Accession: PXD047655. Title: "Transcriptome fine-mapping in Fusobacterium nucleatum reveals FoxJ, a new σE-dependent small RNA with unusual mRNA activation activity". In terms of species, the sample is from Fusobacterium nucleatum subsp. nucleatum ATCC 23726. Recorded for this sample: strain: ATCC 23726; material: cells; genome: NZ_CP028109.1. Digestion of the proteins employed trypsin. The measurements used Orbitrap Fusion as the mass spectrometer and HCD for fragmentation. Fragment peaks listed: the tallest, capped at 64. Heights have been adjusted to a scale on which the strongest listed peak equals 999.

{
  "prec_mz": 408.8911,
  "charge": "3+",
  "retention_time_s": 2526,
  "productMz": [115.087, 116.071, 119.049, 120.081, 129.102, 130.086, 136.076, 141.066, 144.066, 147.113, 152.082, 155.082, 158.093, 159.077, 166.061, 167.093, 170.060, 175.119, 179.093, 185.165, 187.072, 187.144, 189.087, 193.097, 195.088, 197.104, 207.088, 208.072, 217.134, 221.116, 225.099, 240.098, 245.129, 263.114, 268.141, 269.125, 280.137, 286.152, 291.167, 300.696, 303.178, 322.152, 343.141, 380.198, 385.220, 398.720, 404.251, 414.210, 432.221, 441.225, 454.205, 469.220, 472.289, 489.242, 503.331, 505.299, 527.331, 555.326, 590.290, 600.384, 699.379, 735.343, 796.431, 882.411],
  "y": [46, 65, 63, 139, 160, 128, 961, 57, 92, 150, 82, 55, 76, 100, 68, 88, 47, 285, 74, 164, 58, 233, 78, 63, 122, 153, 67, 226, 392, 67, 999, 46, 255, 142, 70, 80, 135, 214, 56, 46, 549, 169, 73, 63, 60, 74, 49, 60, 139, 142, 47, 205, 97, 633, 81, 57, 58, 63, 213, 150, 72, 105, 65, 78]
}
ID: VIDTPGHTIGSK
Probability: 0.90
Modified residues: none
Chemical formula: C53H89N15O18
Monoisotopic mass: 1223.6510 Da
Error: +0.4 ppm
Matched intensity: 10%
Species: Fusobacterium nucleatum
Residues whose order the peaks leave open: V1-T4, G6-H7, G10-S11
Labelled peaks: 147.113 y1, 291.167 y3, 404.251 y4, 505.299 y5, 699.379 y7, 796.431 y8, 398.720 y8++, 129.102 y1-H2O, 130.086 y1-NH3, 185.165 a2
Apparently also in the isolation window: SHPFYTGEQR [z=3] - 175.119 y1, 225.099 b2, 303.178 y2, 322.152 b3, 432.221 y3, 469.220 b4, 489.242 y4, 590.290 y5